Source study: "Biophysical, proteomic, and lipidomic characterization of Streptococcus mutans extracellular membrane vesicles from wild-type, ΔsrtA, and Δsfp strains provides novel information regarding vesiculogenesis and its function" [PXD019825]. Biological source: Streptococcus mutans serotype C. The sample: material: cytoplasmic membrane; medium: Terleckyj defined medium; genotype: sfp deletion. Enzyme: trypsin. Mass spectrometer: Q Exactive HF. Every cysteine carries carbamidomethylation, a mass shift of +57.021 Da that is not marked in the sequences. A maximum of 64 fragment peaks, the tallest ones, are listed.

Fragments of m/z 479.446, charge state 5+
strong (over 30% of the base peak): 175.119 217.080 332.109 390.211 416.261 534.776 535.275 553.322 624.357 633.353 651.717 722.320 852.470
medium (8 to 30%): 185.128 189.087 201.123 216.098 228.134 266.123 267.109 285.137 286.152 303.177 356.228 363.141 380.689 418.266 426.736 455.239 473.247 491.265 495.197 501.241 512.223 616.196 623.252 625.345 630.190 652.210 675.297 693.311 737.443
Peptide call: HENNQVKLNFTSEDLAHQIR (firm, 98%)
Chemical formula: C102H161N33O34
Bond coverage: 12 of 19
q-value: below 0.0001
Measured neutral mass: 2392.194 Da
Residues the ladder does not order: H1-E2, K7-T11, Q18-I19
Identified fragments:
m/z 624.36: y5
m/z 217.08: int SE
m/z 553.32: y4
m/z 722.32: b6
m/z 175.12: y1
m/z 852.47: y7
m/z 535.28: y9++ isotope
m/z 416.26: y3
m/z 332.11: int SED
m/z 534.78: y9++
m/z 189.09: int TS
m/z 473.25: b8-H2O++
m/z 426.74: y7++
m/z 623.25: b5
m/z 737.44: y6
m/z 267.11: b2
m/z 228.13: int QV
m/z 491.27: y8++
m/z 495.20: b4
m/z 363.14: b3-H2O
m/z 266.12: int HQ
m/z 356.23: int QVK
m/z 185.13: int LA